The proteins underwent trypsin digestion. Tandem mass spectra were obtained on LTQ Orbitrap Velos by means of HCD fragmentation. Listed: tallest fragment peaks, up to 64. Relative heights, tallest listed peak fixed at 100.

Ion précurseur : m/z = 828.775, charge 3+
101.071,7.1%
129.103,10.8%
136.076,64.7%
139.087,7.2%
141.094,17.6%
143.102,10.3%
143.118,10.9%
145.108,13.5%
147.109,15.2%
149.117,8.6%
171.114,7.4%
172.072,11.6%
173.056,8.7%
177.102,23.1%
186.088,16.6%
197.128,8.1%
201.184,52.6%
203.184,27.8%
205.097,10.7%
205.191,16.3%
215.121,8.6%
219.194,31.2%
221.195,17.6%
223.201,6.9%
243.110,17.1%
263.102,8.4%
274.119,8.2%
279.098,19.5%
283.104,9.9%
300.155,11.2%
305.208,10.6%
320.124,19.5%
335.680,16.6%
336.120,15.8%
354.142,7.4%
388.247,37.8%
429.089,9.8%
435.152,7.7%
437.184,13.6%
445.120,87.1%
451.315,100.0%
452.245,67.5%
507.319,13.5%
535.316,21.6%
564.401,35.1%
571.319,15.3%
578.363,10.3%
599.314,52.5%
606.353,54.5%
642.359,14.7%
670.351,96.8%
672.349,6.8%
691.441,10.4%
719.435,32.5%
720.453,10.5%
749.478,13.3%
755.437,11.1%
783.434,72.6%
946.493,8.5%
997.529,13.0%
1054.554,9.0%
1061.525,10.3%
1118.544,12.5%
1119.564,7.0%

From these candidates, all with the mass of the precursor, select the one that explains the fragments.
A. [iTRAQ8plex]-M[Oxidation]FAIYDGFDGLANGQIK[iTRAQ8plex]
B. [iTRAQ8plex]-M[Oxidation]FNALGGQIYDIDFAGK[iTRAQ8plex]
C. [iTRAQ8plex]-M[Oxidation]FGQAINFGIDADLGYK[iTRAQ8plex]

A: [iTRAQ8plex]-M[Oxidation]FAIYDGFDGLANGQIK[iTRAQ8plex]. Matched b and y ions per candidate: 10 for A, 4 for B and 3 for C.

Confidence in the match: firm, 99%
Peak labels: y1 (451.315), y2 (564.401), y4 (749.478), b1 (452.245), b2 (599.314), b3 (670.351), b4 (783.434), b5 (946.493), b6 (1061.525), b7 (1118.544), b2-CH4SO (535.316), b3-CH4SO (606.353), b4-CH4SO (719.435), b6-CH4SO (997.529), b7-CH4SO (1054.554), a2 (571.319), a3 (642.359), a4 (755.437), internal ANG (243.110), internal DGF (320.124), internal YDG (336.120), internal DGFD (435.152), Imm-Q (101.071), Imm-Y (136.076), tag ion (305.208), b7 iso1 (1119.564)